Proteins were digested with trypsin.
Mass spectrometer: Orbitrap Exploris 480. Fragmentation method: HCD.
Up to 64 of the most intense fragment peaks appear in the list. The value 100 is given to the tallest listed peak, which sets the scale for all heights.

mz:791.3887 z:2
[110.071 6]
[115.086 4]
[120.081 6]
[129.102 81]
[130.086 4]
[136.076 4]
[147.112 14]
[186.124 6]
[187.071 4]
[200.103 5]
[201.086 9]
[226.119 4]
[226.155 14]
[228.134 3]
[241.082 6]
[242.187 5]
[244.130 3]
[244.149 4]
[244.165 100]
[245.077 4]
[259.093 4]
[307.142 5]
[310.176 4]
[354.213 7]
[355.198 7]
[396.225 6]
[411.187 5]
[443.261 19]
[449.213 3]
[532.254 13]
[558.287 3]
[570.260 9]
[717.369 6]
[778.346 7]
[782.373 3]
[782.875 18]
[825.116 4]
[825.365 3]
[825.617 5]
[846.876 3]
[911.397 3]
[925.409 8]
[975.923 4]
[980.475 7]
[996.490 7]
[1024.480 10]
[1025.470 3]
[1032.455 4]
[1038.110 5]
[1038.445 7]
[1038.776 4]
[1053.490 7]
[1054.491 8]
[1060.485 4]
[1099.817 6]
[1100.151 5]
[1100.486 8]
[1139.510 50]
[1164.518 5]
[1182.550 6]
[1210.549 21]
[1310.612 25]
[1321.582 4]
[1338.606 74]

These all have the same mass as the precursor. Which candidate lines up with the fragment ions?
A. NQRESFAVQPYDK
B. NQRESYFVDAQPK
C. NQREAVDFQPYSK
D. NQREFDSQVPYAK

Choice B (NQRESYFVDAQPK). Matched b and y ion counts: 1 for A, 11 for B, 1 for C and 1 for D.

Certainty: 0.99
Fragment ions:
120.081: F immonium
129.102: y_1-H2O
130.086: y_1-NH3
136.076: Y immonium
147.112: y_1
187.071: int. DA
200.103: int. AQ
226.119: int. QP
226.155: y_2-H2O
244.165: y_2
354.213: y_3-H2O
355.198: y_3-NH3
443.261: y_4
558.287: y_5
570.260: b_9²⁺
778.346: b_6
782.373: precursor-H2O²⁺
782.875: precursor-NH3²⁺
925.409: b_7
996.490: a_8
1024.480: b_8
1139.510: b_9
1182.550: a_10
1210.549: b_10
1310.612: a_11
1321.582: b_11-NH3
1338.606: b_11